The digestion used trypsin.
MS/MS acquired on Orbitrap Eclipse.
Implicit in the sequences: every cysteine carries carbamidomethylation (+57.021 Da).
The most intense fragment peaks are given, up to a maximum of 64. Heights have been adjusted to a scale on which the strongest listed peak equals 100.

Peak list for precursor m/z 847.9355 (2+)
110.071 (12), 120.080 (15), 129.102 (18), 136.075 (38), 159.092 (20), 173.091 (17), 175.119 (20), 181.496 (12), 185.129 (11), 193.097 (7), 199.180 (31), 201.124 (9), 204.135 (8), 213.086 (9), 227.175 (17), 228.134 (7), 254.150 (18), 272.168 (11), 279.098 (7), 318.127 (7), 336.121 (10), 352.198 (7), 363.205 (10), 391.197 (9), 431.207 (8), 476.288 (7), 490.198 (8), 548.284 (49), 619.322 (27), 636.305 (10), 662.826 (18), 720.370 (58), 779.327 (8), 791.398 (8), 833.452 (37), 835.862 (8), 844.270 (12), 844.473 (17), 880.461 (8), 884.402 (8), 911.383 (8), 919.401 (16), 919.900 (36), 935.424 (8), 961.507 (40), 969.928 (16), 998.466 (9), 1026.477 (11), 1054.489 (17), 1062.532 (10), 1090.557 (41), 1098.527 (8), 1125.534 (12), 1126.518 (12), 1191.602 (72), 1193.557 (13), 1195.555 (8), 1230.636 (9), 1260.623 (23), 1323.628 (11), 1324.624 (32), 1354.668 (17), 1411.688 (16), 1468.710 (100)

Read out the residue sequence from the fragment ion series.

From precursor m/z 847.9355 and charge 2+, the neutral mass comes to 1693.856 Da.

Starting from water plus a proton (19.018), the y series reads from the C-terminus:
y1 175.119: +156.101 = R
y(n) 548.284: +373.165 = a gap that this step does not resolve
y(n) 619.322: +71.038 = A
y(n) 720.370: +101.048 = T
y(n) 833.452: +113.082 = L/I
y(n) 961.507: +128.055 = Q
y(n) 1090.557: +129.050 = E
y(n) 1191.602: +101.045 = T
y(n) 1354.668: +163.066 = Y
y(n) 1411.688: +57.020 = G
y(n) 1468.710: +57.022 = G
How far from the last y ion to MH+? 226.15 = perhaps L/I + L/I

Partial sequence: [226.15 Da]GGYTEQLTA[373.165 Da]R. L stands for leucine or isoleucine, which have the same mass.

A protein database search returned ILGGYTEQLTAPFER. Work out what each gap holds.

IL weighs 226.168, for the gap of 226.15.
PFE weighs 373.164, for the gap of 373.165.
Total: 1693.868 Da calculated, 1693.856 Da from the precursor.

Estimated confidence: fairly high
Annotation: 175.119 y1 | 548.284 y4 | 619.322 y5 | 720.370 y6 | 833.452 y7 | 961.507 y8 | 1090.557 y9 | 1191.602 y10 | 1354.668 y11 | 1411.688 y12 | 1468.710 y13 | 791.398 y14(2+) | 227.175 b2 | 199.180 a2 | 173.091 internal-TA | 228.134 internal-LGG | 391.197 internal-LGGY | 120.080 immonium F | 136.075 immonium Y